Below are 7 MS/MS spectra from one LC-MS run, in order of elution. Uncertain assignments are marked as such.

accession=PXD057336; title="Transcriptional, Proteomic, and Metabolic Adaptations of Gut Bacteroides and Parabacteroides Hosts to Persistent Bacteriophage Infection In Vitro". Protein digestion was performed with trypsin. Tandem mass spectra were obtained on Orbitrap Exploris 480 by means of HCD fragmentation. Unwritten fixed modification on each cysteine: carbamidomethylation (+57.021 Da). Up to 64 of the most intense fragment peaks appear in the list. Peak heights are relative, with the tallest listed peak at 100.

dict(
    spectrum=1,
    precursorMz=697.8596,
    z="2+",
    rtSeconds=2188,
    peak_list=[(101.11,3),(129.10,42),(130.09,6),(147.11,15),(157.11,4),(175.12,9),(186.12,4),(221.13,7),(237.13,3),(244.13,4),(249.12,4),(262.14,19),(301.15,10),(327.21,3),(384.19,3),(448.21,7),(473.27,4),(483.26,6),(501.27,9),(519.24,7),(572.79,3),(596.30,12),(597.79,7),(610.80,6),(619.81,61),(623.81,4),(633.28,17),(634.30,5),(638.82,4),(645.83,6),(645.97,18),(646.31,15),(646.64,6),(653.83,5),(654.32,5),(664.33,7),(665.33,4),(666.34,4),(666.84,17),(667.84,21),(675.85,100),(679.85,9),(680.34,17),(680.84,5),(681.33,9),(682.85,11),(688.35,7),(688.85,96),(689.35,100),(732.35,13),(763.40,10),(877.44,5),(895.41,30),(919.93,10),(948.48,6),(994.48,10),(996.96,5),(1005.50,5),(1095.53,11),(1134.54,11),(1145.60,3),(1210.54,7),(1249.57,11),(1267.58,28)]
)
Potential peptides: no reliable match

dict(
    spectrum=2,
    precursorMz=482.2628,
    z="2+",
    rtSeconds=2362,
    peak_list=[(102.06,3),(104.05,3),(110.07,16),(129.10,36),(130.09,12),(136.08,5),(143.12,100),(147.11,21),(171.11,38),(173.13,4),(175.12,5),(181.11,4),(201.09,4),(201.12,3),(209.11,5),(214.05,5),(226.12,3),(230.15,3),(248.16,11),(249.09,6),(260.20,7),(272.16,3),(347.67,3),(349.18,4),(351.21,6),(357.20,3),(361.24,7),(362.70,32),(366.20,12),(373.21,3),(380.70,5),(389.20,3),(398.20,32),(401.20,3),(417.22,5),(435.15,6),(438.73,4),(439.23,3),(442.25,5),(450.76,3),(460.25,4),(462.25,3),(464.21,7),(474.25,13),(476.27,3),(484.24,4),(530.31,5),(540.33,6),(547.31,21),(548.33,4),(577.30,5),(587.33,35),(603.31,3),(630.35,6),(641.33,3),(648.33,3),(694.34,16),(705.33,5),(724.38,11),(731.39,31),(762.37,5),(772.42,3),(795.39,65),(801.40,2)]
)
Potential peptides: no confident match
Part of the spectrum fits: AVTM[Oxidation]ADITK, charge 2, m/z 483.25; its peaks: y1 147.11, b2 171.11, y2 248.16, b3 272.16, y3 361.24, y4 476.27, y5 547.31, y6 694.34, y7 795.39

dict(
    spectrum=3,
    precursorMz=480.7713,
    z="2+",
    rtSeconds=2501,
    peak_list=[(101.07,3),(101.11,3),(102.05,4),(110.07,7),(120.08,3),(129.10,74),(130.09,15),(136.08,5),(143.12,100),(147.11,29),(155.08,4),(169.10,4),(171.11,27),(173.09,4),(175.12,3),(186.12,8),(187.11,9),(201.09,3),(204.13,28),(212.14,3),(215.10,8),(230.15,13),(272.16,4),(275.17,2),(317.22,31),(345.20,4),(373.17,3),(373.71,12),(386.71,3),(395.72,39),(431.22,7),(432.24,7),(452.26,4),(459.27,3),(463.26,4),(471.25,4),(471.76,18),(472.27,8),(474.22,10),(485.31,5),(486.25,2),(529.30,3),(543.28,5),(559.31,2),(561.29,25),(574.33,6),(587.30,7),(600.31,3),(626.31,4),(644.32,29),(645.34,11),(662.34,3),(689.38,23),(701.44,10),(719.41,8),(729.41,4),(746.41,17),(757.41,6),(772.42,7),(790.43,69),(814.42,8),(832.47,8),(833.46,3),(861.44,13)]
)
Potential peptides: no confident match

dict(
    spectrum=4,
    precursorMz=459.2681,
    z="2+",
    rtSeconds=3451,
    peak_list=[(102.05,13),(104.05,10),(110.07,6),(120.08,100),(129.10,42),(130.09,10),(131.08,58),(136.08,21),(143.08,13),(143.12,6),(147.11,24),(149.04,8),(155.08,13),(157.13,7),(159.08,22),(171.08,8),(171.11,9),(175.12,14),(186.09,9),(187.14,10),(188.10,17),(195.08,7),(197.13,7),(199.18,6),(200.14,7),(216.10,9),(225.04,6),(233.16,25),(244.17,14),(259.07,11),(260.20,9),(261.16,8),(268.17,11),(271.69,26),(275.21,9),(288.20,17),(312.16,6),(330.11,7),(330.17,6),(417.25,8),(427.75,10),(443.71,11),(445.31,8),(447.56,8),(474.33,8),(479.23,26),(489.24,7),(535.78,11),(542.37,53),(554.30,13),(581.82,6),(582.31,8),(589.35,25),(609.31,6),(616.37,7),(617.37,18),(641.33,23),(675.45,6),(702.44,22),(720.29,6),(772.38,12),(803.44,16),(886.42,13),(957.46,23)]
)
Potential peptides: none found
Part of the spectrum fits: SAFLANMSHEIR, charge 3, m/z 459.23; its peaks: b2 159.08, y1 175.12, y2 288.20, y3 417.25, y4 554.30, y5 641.33, y6 772.38, y7 886.42, y8 957.46

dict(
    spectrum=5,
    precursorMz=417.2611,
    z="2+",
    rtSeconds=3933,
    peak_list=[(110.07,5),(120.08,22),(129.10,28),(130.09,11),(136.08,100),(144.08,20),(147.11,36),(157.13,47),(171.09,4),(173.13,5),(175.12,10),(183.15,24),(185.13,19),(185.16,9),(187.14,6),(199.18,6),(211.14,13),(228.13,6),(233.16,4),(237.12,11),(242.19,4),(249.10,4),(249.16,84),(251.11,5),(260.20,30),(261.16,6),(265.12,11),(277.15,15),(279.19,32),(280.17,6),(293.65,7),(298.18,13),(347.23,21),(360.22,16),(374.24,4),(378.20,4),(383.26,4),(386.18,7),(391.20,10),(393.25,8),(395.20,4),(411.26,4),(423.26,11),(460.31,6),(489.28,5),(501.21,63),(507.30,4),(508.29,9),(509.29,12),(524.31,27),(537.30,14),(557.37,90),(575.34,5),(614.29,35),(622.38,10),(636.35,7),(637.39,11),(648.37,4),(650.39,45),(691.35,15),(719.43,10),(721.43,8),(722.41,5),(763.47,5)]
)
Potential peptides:
1. YLPISIK | 85%
2. something else | 15%
Formula: C41H68N8O10
Order not shown by the fragments: Y1-L2
Marked peaks: [(136.08, "immonium Y"), (557.37, "y5"), (249.16, "a2"), (147.11, "y1"), (279.19, "y5²⁺"), (260.20, "y2"), (129.10, "y1-H2O"), (347.23, "y3"), (277.15, "b2"), (298.18, "PIS internal"), (130.09, "y1-NH3"), (280.17, "PIS-H2O internal"), (460.31, "y4"), (242.19, "y2-H2O")]

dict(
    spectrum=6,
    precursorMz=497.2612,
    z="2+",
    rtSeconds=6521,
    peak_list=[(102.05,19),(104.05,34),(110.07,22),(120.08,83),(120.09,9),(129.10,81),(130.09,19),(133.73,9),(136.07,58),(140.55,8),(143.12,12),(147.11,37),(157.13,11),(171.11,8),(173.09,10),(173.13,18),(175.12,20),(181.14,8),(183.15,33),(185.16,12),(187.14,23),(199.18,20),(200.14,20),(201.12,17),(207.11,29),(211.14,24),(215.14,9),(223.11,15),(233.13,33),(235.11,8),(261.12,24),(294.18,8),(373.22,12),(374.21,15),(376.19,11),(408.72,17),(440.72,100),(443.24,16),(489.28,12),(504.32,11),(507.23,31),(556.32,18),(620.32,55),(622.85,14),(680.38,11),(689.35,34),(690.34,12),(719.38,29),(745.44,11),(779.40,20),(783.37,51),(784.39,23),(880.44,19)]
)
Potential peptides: none found

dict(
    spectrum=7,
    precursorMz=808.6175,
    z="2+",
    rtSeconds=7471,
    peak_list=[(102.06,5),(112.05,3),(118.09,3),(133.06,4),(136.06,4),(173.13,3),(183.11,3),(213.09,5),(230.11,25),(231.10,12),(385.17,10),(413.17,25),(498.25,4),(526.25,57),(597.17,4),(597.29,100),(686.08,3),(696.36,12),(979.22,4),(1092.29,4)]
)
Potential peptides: unassigned